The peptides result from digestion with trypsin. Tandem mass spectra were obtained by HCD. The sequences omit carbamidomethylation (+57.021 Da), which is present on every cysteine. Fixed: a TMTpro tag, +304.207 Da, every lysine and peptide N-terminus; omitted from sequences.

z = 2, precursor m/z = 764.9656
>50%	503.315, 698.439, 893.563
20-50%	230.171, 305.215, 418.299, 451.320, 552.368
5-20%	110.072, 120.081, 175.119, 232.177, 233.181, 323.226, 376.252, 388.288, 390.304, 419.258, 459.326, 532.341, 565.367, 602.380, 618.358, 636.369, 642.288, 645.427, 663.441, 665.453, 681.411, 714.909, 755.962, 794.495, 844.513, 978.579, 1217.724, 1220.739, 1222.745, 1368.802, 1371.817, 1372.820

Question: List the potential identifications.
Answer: LW(diox)VLETK (confidence 0.90)

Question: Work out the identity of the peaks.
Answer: {"451.320": "y1", "552.368": "y2", "681.411": "y3", "794.495": "y4", "893.563": "y5", "418.299": "b1", "636.369": "b2", "618.358": "b2-H2O", "390.304": "a1", "755.962": "prec-H2O++", "305.215": "tag ion"}

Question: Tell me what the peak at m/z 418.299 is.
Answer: At m/z 418.299 the ion is b1, which denotes the first residue (L), charge 1+.

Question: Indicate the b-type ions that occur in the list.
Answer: b1 and b2.

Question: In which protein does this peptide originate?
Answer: WD repeat-containing protein 43 (WDR43, Q15061, Homo sapiens), residues 192 to 198.